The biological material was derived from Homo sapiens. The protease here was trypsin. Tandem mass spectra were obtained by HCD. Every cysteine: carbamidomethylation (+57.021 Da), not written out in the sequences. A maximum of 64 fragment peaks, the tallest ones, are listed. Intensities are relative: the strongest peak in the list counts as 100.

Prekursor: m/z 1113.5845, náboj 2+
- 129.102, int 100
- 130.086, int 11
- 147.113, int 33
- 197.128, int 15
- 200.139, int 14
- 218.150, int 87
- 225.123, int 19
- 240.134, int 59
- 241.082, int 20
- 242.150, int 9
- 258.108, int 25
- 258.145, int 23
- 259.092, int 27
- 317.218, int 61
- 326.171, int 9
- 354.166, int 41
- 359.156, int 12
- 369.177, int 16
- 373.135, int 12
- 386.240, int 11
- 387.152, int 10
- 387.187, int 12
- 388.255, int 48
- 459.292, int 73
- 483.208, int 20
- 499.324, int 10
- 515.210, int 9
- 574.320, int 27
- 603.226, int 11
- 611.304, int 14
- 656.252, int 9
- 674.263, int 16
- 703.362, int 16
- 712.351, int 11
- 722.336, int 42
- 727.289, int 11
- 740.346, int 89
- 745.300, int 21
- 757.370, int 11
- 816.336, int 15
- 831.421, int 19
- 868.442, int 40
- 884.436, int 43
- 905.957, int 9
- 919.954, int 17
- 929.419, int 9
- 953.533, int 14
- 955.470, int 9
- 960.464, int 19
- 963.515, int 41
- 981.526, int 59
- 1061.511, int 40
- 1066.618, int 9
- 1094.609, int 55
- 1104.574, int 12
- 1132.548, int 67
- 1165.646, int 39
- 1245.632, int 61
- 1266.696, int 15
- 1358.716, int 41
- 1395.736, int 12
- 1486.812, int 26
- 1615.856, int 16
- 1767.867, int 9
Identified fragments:
| m/z | ion |
|---|---|
| 147.113 | y1 +K |
| 218.150 | y2 +A |
| 317.218 | y3 +V |
| 388.255 | y4 +A |
| 459.292 | y5 +A |
| 574.320 | y6 +D |
| 703.362 | y7 +E |
| 831.421 | y8 +Q |
| 960.464 | y9 +E |
| 1061.511 | y10 +T |
| 1132.548 | y11 +A |
| 1245.632 | y12 +L |
| 1358.716 | y13 +L |
| 1486.812 | y14 +K |
| 1615.856 | y15 +E |
| 225.123 | b2 +(-17.03)-QL |
| 354.166 | b3 +E |
| 483.208 | b4 +E |
| 611.304 | b5 +K |
| 740.346 | b6 +E |
| 868.442 | b7 +K |
| 981.526 | b8 +L |
| 1094.609 | b9 +L |
| 1165.646 | b10 +A |
| 1266.696 | b11 +T |
| 1395.736 | b12 +E |
| 1767.867 | b15 +QED |
| 884.436 | b15²⁺ |
| 919.954 | b16²⁺ +A |
| 955.470 | b17²⁺ +A |
| 129.102 | y1-H2O |
| 130.086 | y1-NH3 |
| 200.139 | y2-H2O |
| 722.336 | b6-H2O |
| 963.515 | b8-H2O |
| 197.128 | a2 |
| 326.171 | a3 |
| 712.351 | a6 |
| 953.533 | a8 |
| 1066.618 | a9 |
| 1104.574 | precursor-H2O²⁺ |
| 240.134 | internal-EK-H2O |
| 241.082 | internal-EE-H2O |
| 242.150 | internal-AAV |
| 258.108 | internal-EQ |
| 258.145 | internal-EK |
| 259.092 | internal-EE |
| 359.156 | internal-TEQ |
| 369.177 | internal-EEK-H2O |
| 373.135 | internal-QED |
| 386.240 | internal-KEK |
| 387.152 | internal-EQE |
| 387.187 | internal-EEK |
| 499.324 | internal-KEKL |
What it could be:
  (-17.03)-QLEEKEKLLATEQEDAAVAK, very strong
Chemical formula: C96H160N24O36
Intensity explained: 93%
Taxon: Homo sapiens